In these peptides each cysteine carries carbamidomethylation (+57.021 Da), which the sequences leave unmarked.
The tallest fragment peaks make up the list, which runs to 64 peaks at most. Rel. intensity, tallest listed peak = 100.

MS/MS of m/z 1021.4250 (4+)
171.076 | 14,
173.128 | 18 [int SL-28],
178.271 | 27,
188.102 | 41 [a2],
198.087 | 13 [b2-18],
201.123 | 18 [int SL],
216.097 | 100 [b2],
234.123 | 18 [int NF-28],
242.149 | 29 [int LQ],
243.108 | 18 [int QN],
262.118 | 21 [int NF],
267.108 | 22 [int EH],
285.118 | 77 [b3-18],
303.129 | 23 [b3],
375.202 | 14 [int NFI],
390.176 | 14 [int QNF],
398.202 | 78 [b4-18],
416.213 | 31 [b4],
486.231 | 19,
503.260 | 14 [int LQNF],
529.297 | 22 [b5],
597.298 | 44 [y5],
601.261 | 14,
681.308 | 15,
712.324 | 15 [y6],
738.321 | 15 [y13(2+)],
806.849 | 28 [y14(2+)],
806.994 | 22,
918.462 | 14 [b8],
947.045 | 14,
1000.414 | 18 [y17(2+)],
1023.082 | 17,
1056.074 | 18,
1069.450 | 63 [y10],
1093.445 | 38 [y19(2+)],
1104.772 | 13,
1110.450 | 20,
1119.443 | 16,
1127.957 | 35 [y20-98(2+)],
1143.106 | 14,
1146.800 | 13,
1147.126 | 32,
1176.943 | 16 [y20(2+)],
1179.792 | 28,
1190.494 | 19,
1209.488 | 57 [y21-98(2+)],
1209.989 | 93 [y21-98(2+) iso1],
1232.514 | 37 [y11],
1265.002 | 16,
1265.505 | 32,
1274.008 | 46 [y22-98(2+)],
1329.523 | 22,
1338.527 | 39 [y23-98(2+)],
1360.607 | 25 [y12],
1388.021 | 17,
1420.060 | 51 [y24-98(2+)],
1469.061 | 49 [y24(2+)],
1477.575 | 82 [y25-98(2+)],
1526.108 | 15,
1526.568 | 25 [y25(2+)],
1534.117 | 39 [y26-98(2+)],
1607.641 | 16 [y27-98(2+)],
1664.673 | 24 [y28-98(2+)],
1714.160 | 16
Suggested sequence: NTSLLQNFIDYEEYS[Phospho]GEEEEHDKYGGNEDTSSFR [high]
Modified residues: phosphorylation on S15
Elemental formula: C171H245N44O71P
Calculated mass: 4081.6651 Da
Precursor mass error: +1.4 ppm
Neutral mass: 4081.671 Da
Stretches of unproven order: N1-T2, Q6-F8, Y11-Y14, G16-E17, G25-E28, T30-R34

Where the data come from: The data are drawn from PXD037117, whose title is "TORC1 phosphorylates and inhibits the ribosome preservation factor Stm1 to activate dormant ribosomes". Species listed for the study: Saccharomyces cerevisiae and Homo sapiens. Instrument: Orbitrap Fusion Lumos.